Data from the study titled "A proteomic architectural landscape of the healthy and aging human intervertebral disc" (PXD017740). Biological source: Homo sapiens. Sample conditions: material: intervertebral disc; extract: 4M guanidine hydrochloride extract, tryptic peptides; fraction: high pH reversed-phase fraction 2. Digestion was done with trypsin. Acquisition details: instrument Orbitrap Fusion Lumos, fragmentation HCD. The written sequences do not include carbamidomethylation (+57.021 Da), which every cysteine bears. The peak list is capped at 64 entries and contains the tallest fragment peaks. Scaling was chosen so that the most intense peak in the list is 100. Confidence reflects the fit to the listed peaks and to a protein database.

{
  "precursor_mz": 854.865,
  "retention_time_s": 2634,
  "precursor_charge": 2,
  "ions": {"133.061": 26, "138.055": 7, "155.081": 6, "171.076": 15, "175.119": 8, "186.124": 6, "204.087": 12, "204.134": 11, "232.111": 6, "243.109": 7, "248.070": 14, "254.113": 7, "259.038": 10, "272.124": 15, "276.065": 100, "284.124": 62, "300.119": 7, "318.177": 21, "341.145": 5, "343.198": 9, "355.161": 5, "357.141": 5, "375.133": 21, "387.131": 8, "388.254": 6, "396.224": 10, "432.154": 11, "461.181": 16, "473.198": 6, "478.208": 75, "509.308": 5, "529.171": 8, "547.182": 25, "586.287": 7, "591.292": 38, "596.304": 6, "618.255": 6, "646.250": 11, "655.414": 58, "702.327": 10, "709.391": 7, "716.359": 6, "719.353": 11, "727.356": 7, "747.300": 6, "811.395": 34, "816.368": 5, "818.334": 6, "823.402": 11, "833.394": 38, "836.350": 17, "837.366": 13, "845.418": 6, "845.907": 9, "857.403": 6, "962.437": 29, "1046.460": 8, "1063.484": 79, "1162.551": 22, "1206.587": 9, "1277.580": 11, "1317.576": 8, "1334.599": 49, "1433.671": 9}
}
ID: unassigned
Observed mass: 1707.715 Da